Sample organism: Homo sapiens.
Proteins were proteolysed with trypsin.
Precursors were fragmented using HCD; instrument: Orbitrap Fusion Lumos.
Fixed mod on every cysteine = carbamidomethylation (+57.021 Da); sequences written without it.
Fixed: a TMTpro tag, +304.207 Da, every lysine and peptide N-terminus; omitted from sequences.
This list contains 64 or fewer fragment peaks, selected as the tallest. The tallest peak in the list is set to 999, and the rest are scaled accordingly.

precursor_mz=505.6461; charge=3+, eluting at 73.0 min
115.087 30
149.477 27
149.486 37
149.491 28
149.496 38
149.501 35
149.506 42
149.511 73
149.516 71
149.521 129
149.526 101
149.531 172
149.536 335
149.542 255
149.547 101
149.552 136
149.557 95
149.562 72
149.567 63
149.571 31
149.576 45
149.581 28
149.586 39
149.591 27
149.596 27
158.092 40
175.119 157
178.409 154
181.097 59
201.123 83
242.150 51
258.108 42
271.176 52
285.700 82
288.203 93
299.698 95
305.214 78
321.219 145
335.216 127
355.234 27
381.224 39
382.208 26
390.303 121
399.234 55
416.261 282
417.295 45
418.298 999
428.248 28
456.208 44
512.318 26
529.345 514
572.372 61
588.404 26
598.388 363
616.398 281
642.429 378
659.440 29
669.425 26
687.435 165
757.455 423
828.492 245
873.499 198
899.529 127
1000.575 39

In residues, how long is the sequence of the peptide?
Peptide length = 11 residues.

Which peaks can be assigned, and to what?
175.119 (y1 +R), 288.203 (y2 +I), 416.261 (y3 +Q), 529.345 (y4 +L), 642.429 (y5 +L), 757.455 (y6 +D), 828.492 (y7 +A), 899.529 (y8 +A), 1000.575 (y9 +T), 418.298 (b1 +L), 616.398 (b3 +PT), 687.435 (b4 +A), 873.499 (b6 +AD), 158.092 (y1-NH3), 271.176 (y2-NH3), 399.234 (y3-NH3), 512.318 (y4-NH3), 598.388 (b3-H2O), 669.425 (b4-H2O), 390.303 (a1), 588.404 (a3), 659.440 (a4), 242.150 (int. LQ), 258.108 (int. AAD), 355.234 (int. LLQ), 456.208 (int. PTAAD), 305.214 (cleaved tag)

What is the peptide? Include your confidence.
1. LPTAADLLQIR, confident, 99%

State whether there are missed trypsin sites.
None present.

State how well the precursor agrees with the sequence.
Against the calculated m/z of 505.6457, the error is +0.8 ppm.

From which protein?
Probable phospholipid-transporting ATPase IIA (ATP9A, O75110), residues 210 to 220.